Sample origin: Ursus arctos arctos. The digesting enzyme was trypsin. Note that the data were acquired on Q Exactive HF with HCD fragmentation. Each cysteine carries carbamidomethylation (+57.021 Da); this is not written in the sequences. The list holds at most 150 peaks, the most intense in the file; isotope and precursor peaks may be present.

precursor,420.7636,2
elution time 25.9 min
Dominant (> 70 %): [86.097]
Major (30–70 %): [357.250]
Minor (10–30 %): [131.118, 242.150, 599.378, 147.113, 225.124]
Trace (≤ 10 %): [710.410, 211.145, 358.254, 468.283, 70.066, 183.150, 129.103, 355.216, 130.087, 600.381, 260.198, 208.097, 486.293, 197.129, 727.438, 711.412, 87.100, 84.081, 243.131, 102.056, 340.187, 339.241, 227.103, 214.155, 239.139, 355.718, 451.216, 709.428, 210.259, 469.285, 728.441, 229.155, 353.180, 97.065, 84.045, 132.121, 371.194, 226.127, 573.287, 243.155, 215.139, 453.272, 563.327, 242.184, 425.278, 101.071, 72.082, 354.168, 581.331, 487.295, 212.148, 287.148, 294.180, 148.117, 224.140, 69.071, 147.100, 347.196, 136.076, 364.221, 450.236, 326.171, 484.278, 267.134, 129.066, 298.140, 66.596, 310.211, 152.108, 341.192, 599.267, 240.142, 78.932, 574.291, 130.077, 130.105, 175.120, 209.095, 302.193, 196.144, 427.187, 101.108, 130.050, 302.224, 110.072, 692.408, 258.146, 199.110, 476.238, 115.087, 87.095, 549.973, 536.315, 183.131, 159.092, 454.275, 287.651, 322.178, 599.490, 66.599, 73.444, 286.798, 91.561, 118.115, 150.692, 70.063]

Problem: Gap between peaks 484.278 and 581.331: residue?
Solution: Subtraction gives 97.053, which matches the residue mass of proline (P) (97.053).

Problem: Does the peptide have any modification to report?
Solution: No, nothing to report.

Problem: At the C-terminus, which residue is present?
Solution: K (lysine).

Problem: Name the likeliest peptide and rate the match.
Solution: {"LQLEPLK": 0.99}

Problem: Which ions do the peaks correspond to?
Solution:
y1 +K	147.113
y2 +L	260.198
y3 +P	357.250
y4 +E	486.293
y5 +L	599.378
y6 +Q	727.438
y6 2+	364.221
b2 +LQ	242.150
b4 +LE	484.278
b5 +P	581.331
y1-H2O	129.103
y1-NH3	130.087
y3-H2O	339.241
y4-H2O	468.283
y6-H2O	709.428
y6-NH3	710.410
y6-H2O 2+	355.216
b2-H2O	224.140
b2-NH3	225.124
a2	214.155
int PL-CO	183.150
int EP-CO	199.110
int EP-H2O	209.095
int PL	211.145
int EP	227.103
int LEP-H2O	322.178
int LEP	340.187
int QLE-H2O	353.180
int QLE	371.194
int LEPL	453.272
P immonium	70.066
E-H2O immonium	84.045
K-NH3 immonium	84.081
L/I immonium	86.097
Q immonium	101.071
K immonium	101.108
E immonium	102.056
L/I immonium 13C	87.100
y1 13C	148.117
int PL 13C	212.148
b2-NH3 13C	226.127
b2 13C	243.155
int LEP 13C	341.192
y6-H2O 2+ 13C	355.718
y3 13C	358.254
int LEPL 13C	454.275
y4-H2O 13C	469.285
y4 13C	487.295
y5 13C	600.381
y6-NH3 13C	711.412
y6 13C	728.441

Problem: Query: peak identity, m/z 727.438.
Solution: m/z 727.438: y6, the last 6 residues (QLEPLK), charge 1+.

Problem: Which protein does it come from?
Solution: Apolipoprotein B (APOB, A0A452SJS0, Ursus americanus), residues 1803 to 1809 (not unique: other genes encoding it, 5).

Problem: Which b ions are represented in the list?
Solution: b2, b4 and b5.

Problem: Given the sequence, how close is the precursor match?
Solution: The calculated m/z is 420.7631, so the error is +1.2 ppm.